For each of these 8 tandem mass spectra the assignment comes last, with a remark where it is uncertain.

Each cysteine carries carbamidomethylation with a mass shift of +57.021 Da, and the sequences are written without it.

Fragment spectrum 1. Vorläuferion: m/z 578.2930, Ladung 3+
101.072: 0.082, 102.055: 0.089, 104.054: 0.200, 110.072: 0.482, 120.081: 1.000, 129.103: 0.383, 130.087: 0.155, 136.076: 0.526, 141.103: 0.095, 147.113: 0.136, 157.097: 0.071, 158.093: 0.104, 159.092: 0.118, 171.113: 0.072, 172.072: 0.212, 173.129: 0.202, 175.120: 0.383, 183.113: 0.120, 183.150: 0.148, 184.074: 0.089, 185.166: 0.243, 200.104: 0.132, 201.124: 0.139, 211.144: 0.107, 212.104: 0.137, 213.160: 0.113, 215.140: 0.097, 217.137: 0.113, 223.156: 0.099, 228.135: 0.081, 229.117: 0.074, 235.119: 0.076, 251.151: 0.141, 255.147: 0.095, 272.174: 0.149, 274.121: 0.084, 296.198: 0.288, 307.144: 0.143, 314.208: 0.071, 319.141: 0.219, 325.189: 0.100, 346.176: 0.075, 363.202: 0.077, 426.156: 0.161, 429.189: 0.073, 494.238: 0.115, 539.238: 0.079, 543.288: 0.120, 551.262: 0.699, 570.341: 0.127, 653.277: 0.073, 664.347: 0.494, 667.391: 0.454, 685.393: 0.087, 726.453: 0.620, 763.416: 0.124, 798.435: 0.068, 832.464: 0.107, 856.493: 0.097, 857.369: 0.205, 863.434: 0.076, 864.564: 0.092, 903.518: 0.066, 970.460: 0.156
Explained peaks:
m/z 175.120: y1 +R
m/z 363.202: y3 +ST
m/z 494.238: y4 +M
m/z 551.262: y5 +G
m/z 664.347: y6 +L
m/z 763.416: y7 +V
m/z 426.156: b3 +CQH
m/z 539.238: b4 +I
m/z 653.277: b5 +N
m/z 857.369: b7 +FG
m/z 429.189: b7^2
m/z 970.460: b8 +L
m/z 158.093: y1-17
m/z 346.176: y3-17
m/z 319.141: internal NFG
m/z 101.072: imm(Q)
m/z 104.054: imm(M)
m/z 110.072: imm(H)
m/z 120.081: imm(F)
Peptide candidates:
- CQHINFGLVLGMSTR (0.99)
Modifications: only the fixed ones | Chemical formula: C74H121N23O21S2 | Matched intensity: 41% | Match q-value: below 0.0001 | Source protein: arginine--tRNA ligase (NCU08195, Q7S3P2) | Protein positions: 525-539 | Neutral mass: 1731.857 Da

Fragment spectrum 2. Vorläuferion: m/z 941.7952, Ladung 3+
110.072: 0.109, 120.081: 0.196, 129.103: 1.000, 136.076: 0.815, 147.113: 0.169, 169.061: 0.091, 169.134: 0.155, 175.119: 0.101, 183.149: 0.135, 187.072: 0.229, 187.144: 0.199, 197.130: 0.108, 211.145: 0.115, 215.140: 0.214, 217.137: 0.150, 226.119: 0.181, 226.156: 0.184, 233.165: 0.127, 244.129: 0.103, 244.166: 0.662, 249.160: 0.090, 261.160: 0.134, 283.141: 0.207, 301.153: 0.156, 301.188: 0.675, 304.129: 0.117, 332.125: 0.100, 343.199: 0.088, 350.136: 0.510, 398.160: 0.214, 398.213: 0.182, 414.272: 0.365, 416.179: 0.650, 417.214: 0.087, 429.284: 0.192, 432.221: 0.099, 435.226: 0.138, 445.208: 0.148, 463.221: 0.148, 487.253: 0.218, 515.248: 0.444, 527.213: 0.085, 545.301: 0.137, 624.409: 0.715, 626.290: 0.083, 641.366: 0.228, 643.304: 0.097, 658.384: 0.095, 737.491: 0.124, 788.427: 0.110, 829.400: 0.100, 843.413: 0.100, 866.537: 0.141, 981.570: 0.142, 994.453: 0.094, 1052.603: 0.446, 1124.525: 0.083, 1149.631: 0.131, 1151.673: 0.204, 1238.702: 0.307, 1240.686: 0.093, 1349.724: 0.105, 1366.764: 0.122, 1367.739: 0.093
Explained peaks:
m/z 147.113: y1 +K
m/z 244.166: y2 +P
m/z 429.284: y4 +GK
m/z 641.366: y6 +PD
m/z 788.427: y7 +F
m/z 994.453: y18^2
m/z 187.072: b2 +EG
m/z 350.136: b3 +Y
m/z 463.221: b4 +I
m/z 129.103: y1-18
m/z 226.156: y2-18
m/z 169.061: b2-18
m/z 332.125: b3-18
m/z 445.208: b4-18
m/z 435.226: a4
m/z 301.153: internal DGK
m/z 110.072: imm(H)
m/z 120.081: imm(F)
m/z 136.076: imm(Y)
Peptide candidates:
- EGYILFITSDHGNAEEMKFPDGKPK (0.90)
Modifications: none | Chemical formula: C127H191N31O40S | Matched intensity: 38% | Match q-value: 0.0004 | Source protein: 2,3-bisphosphoglycerate-independent phosphoglycerate mutase (emp-6, Q7S5B2) | Protein positions: 439-463 | Neutral mass: 2822.364 Da

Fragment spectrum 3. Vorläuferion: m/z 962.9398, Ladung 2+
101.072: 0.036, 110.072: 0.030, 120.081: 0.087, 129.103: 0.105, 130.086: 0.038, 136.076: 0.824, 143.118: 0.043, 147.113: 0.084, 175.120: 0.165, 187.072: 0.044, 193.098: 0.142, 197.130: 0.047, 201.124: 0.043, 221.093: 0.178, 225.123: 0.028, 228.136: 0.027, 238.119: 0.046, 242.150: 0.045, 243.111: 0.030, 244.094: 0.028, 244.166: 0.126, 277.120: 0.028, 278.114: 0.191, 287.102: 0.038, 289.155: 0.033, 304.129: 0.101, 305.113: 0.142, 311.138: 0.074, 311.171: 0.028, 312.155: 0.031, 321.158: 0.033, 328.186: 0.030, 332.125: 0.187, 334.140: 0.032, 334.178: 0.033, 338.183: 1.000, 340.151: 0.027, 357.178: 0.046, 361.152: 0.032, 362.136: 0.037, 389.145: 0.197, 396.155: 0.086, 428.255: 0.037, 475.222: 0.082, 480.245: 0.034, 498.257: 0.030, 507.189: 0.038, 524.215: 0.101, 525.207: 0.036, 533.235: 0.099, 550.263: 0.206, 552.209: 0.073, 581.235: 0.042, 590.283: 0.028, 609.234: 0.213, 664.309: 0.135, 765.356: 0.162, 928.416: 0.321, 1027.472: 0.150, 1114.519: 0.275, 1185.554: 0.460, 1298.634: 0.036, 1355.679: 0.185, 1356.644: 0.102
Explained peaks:
m/z 175.120: y1 +R
m/z 338.183: y2 +Y
m/z 550.263: y4 +PD
m/z 664.309: y5 +N
m/z 765.356: y6 +T
m/z 928.416: y7 +Y
m/z 1027.472: y8 +V
m/z 1114.519: y9 +S
m/z 1185.554: y10 +A
m/z 1298.634: y11 +I
m/z 1355.679: y12 +G
m/z 187.072: b2 +EG
m/z 321.158: y2-17
m/z 533.235: y4-17
m/z 332.125: b3-18
m/z 389.145: b4-18
m/z 552.209: b5-18
m/z 609.234: b6-18
m/z 193.098: internal GY-28
m/z 221.093: internal GY
m/z 242.150: internal GIA
m/z 278.114: internal GYG
m/z 334.178: internal YGI
m/z 136.076: imm(Y)
Peptide candidates:
- EGYGYGIASVYTNPDYR (0.99)
Modifications: none | Chemical formula: C87H121N21O29 | Matched intensity: 72% | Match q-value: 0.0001 | Source protein: LYC1 C-terminal domain-containing protein (NCU00633, Q7SI19) | Protein positions: 95-111 | Neutral mass: 1923.865 Da

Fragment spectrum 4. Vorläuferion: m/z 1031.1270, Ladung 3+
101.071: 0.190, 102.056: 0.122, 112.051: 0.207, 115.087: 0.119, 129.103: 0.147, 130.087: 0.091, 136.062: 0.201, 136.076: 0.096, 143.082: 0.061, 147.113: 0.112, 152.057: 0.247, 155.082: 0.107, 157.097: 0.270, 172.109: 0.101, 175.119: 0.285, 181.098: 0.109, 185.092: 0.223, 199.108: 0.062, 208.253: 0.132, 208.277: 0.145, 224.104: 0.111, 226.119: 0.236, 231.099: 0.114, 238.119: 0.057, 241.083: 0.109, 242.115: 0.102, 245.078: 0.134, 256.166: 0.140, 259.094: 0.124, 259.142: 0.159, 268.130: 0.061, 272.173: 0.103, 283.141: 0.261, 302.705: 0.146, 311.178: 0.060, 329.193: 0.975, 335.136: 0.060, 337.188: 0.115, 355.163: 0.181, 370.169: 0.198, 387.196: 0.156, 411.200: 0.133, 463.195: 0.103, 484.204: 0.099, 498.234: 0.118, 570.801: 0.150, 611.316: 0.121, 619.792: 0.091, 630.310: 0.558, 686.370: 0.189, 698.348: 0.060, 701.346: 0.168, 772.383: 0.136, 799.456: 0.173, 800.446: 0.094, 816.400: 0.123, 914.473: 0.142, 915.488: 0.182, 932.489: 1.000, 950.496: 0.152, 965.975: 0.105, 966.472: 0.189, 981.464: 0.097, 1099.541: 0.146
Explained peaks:
m/z 175.119: y1 +R
m/z 329.193: y3 +PG
m/z 619.792: y10^2
m/z 185.092: b2 +SP
m/z 242.115: b3 +G
m/z 370.169: b4 +Q
m/z 498.234: b5 +Q
m/z 611.316: b6 +L
m/z 698.348: b7 +S
m/z 915.488: y8-98
m/z 570.801: y10-98^2
m/z 965.975: y18-98^2
m/z 224.104: b3-18
m/z 157.097: a2
m/z 283.141: internal PGQ
m/z 411.200: internal PGQQ
m/z 101.071: imm(Q)
m/z 136.076: imm(Y)
m/z 966.472: y18-98^2 iso1
Peptide candidates:
- SPGQQLSPTS[Phospho]PTGYSPTSPQYS[Phospho]PRTPGR (0.30)
- SPGQQLSPTS[Phospho]PTGYSPTSPQYSPRT[Phospho]PGR (0.25)
- SPGQQLSPTSPTGYSPTS[Phospho]PQYS[Phospho]PRTPGR (0.05)
- SPGQQLSPTSPTGYSPTS[Phospho]PQYSPRT[Phospho]PGR (0.05)
- other (0.35)
The fragments leave the site open.
Neutral mass: 3090.359 Da

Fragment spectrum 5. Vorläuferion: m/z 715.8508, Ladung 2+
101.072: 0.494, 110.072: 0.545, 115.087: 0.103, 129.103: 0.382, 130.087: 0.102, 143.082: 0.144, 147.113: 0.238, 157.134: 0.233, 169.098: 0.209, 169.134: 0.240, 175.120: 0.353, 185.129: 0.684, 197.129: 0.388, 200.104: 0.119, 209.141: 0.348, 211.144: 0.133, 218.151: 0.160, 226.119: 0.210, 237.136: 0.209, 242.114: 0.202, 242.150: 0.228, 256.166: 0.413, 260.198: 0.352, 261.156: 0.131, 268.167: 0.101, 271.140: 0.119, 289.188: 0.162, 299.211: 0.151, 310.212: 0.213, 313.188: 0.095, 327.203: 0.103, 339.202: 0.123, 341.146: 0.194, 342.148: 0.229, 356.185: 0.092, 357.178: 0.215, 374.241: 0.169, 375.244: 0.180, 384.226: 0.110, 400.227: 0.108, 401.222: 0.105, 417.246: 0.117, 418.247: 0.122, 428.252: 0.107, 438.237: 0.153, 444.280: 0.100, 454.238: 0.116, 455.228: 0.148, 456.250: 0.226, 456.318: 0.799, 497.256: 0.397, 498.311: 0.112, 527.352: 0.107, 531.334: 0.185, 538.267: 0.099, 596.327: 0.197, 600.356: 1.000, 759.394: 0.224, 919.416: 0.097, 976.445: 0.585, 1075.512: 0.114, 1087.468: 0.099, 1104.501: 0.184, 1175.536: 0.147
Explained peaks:
m/z 175.120: y1 +R
m/z 497.256: y5
m/z 596.327: y6 +V
m/z 759.394: y7 +Y
m/z 919.416: y8 +C
m/z 976.445: y9 +G
m/z 1104.501: y10 +Q
m/z 1175.536: y11 +A
m/z 185.129: b2 +LA
m/z 256.166: b3 +A
m/z 327.203: b4 +A
m/z 1087.468: y10-17
m/z 438.237: b5-17
m/z 157.134: a2
m/z 271.140: internal AAQ
m/z 101.072: imm(Q)
m/z 110.072: imm(H)
Peptide candidates:
- LAAAQGCYVGGAHR (0.99)
Modifications: only the fixed ones | Chemical formula: C60H95N21O18S | Matched intensity: 35% | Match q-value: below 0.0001 | Source protein: Tyrosine--tRNA ligase, mitochondrial (cyt-18, P12063) | Protein positions: 488-501 | Neutral mass: 1429.687 Da

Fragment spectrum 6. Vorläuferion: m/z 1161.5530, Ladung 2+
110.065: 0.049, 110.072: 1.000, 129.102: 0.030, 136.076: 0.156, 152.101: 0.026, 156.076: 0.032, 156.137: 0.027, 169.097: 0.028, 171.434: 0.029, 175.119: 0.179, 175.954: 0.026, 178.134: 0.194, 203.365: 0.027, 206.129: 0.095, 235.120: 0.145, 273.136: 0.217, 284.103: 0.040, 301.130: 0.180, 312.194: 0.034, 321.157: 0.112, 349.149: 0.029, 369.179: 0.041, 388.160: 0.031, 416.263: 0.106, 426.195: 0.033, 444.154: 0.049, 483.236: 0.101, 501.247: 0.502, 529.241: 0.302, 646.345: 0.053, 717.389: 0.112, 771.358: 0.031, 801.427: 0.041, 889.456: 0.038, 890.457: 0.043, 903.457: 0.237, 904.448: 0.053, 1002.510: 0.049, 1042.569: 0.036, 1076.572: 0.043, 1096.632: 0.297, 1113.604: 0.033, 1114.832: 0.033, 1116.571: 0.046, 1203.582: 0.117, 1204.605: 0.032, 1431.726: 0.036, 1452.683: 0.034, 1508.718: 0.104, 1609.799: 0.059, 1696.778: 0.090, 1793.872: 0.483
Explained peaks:
m/z 175.119: y1 +R
m/z 416.263: y4 +GAL
m/z 646.345: y6 +TE
m/z 717.389: y7 +A
m/z 903.457: y9 +GE
m/z 1002.510: y10 +V
m/z 1116.571: y11 +N
m/z 1203.582: y12 +S
m/z 1508.718: y15 +GTF
m/z 1609.799: y16 +T
m/z 1793.872: y18 +PS
m/z 529.241: b4
m/z 501.247: a4
m/z 235.120: internal HP
m/z 273.136: internal YH-28
m/z 301.130: internal YH
m/z 349.149: internal FSN
m/z 110.072: imm(H)
m/z 136.076: imm(Y)
Peptide candidates:
- LDYHPSTGTFSNVGEATEGALR (0.99)
Modifications: none | Chemical formula: C100H152N28O36 | Matched intensity: 69% | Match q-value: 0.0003 | Source protein: Calcium-transporting ATPase (nca-1, Q1K909) | Protein positions: 421-442 | Neutral mass: 2321.091 Da

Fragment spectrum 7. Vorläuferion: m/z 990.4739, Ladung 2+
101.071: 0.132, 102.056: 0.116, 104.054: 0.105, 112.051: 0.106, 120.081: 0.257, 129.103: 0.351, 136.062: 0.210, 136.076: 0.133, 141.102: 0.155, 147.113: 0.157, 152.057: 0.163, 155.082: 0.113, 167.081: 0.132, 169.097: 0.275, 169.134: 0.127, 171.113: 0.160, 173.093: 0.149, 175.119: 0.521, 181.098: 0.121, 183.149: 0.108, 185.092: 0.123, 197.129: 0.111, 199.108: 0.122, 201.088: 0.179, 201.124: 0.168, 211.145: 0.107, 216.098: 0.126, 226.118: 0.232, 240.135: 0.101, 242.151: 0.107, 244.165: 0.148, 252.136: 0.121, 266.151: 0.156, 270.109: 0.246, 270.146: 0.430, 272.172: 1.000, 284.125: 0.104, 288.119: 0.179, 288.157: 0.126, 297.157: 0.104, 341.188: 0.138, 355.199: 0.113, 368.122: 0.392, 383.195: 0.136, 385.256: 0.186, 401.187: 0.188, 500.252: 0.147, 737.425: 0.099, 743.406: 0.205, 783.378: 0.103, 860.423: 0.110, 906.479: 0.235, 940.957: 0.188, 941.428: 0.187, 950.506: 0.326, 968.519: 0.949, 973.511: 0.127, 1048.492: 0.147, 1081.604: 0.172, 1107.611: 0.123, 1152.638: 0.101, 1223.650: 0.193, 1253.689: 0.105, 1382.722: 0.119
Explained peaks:
m/z 175.119: y1 +R
m/z 272.172: y2 +P
m/z 743.406: y7
m/z 968.519: y9 +PQ
m/z 1081.604: y10 +L
m/z 1152.638: y11 +A
m/z 1253.689: y12 +T
m/z 1382.722: y13 +E
m/z 368.122: b3 +S[Phospho]SI
m/z 950.506: y9-18
m/z 270.146: b3-98
m/z 401.187: b4-98
m/z 500.252: b5-98
m/z 288.157: internal SVT
m/z 101.071: imm(Q)
m/z 102.056: imm(E)
m/z 104.054: imm(M)
Peptide candidates:
- S[Phospho]SIMVETALPQPSVTSPR (0.60)
- SS[Phospho]IMVETALPQPSVTSPR (0.25)
The fragments leave the site open.
Source protein: LPXTG-motif cell wall anchor domain-containing protein (NCU06253, Q7SB60) | Protein positions: 846-863 | Neutral mass: 1978.933 Da

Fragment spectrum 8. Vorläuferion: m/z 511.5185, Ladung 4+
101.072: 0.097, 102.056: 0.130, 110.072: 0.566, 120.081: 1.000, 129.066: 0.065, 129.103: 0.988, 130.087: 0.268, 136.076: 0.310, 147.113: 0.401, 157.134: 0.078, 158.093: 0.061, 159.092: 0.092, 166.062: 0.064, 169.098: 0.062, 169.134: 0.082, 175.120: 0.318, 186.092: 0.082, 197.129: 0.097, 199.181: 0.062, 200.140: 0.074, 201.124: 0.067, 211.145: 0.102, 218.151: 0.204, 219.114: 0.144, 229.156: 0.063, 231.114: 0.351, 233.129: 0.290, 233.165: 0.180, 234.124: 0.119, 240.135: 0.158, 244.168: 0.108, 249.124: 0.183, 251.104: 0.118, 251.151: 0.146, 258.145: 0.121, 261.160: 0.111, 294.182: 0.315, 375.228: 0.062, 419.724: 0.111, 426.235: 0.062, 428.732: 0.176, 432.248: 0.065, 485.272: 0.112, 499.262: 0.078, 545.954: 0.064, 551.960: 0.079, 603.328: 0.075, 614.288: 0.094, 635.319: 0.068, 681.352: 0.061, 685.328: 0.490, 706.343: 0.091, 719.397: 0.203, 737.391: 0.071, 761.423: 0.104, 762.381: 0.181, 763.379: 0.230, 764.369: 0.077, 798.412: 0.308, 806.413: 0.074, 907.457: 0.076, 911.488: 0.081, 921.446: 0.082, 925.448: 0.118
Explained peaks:
m/z 147.113: y1 +K
m/z 375.228: y3 +VE
m/z 719.397: y6 +SEK
m/z 428.732: y7^2 +H
m/z 485.272: y8^2 +I
m/z 551.960: y14^3
m/z 706.343: b12^2
m/z 129.103: y1-18
m/z 130.087: y1-17
m/z 258.145: y2-18
m/z 419.724: y7-18^2
m/z 102.056: a1
m/z 249.124: a2
m/z 499.262: internal DRVQ
m/z 101.072: imm(Q)
m/z 110.072: imm(H)
m/z 120.081: imm(F)
Peptide candidates:
- EFLADRVQDIHSEKVEK (0.90)
Modifications: none | Chemical formula: C89H143N25O30 | Matched intensity: 43% | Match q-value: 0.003 | Source protein: HAD-superfamily hydrolase (cut-1, V5IM63) | Protein positions: 157-173 | Neutral mass: 2042.045 Da

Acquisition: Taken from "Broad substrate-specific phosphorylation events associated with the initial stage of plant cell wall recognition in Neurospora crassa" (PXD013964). This one is from Neurospora crassa. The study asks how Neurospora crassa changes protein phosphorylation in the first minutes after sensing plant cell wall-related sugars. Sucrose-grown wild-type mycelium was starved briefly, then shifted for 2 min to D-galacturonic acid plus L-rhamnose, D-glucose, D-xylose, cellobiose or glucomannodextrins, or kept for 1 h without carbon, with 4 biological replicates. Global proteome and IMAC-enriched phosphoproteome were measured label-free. The peptides come from proteins digested with trypsin. Instrument | Q Exactive.